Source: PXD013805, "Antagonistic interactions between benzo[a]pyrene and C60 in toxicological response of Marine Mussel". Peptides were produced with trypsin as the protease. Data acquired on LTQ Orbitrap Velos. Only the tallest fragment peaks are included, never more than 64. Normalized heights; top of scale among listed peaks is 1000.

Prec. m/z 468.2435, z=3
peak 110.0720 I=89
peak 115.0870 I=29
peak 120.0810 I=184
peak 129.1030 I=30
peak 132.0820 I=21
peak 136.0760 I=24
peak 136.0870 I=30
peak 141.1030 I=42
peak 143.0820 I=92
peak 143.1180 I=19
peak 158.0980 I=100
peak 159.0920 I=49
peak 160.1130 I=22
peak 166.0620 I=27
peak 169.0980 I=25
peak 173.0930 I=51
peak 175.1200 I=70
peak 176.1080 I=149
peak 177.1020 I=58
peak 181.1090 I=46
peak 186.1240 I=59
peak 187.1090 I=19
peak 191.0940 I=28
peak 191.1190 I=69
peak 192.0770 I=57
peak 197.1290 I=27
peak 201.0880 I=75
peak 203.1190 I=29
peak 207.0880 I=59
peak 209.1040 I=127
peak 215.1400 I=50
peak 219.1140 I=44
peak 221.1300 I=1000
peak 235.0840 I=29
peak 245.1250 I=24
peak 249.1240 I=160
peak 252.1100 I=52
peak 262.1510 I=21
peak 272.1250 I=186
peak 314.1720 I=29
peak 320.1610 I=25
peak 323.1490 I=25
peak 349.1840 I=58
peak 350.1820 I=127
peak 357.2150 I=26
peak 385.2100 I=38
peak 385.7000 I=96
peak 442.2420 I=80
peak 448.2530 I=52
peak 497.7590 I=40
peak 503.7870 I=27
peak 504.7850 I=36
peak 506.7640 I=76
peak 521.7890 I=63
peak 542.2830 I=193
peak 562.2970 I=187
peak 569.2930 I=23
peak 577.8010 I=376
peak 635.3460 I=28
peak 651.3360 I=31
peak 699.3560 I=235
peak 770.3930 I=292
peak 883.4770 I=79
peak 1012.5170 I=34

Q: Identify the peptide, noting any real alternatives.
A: TFAAEIAHNVSSR
Est. probability: 0.99

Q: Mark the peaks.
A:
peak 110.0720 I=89 Imm-H
peak 115.0870 I=29 internal-AA-CO
peak 120.0810 I=184 Imm-F
peak 129.1030 I=30 n/a
peak 132.0820 I=21 n/a
peak 136.0760 I=24 n/a
peak 136.0870 I=30 n/a
peak 141.1030 I=42 n/a
peak 143.0820 I=92 internal-AA
peak 143.1180 I=19 n/a
peak 158.0980 I=100 n/a
peak 159.0920 I=49 n/a
peak 160.1130 I=22 n/a
peak 166.0620 I=27 n/a
peak 169.0980 I=25 internal-VS-H2O
peak 173.0930 I=51 internal-AE-CO
peak 175.1200 I=70 y1
peak 176.1080 I=149 n/a
peak 177.1020 I=58 n/a
peak 181.1090 I=46 internal-AH-CO
peak 186.1240 I=59 n/a
peak 187.1090 I=19 internal-VS
peak 191.0940 I=28 n/a
peak 191.1190 I=69 internal-FA-CO
peak 192.0770 I=57 n/a
peak 197.1290 I=27 n/a
peak 201.0880 I=75 internal-AE
peak 203.1190 I=29 n/a
peak 207.0880 I=59 n/a
peak 209.1040 I=127 internal-AH
peak 215.1400 I=50 n/a
peak 219.1140 I=44 internal-FA
peak 221.1300 I=1000 a2
peak 235.0840 I=29 n/a
peak 245.1250 I=24 y2-NH3
peak 249.1240 I=160 b2
peak 252.1100 I=52 internal-HN
peak 262.1510 I=21 y2
peak 272.1250 I=186 internal-AAE
peak 314.1720 I=29 internal-AEI
peak 320.1610 I=25 b3
peak 323.1490 I=25 internal-AHN
peak 349.1840 I=58 y3
peak 350.1820 I=127 y6 2+
peak 357.2150 I=26 n/a
peak 385.2100 I=38 internal-AAEI
peak 385.7000 I=96 y7 2+
peak 442.2420 I=80 y8 2+
peak 448.2530 I=52 y4
peak 497.7590 I=40 y9-H2O 2+
peak 503.7870 I=27 n/a
peak 504.7850 I=36 n/a
peak 506.7640 I=76 y9 2+
peak 521.7890 I=63 n/a
peak 542.2830 I=193 y10 2+
peak 562.2970 I=187 y5
peak 569.2930 I=23 y11-NH3 2+
peak 577.8010 I=376 y11 2+
peak 635.3460 I=28 n/a
peak 651.3360 I=31 y12 2+
peak 699.3560 I=235 y6
peak 770.3930 I=292 y7
peak 883.4770 I=79 y8
peak 1012.5170 I=34 y9

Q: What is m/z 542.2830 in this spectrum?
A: The identity of the m/z 542.2830 peak is y10 2+: the last 10 residues (AEIAHNVSSR), charge 2+.

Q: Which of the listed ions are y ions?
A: y1, y2, y3, y4, y5, y6, y7, y8, y9, y10, y11 and y12.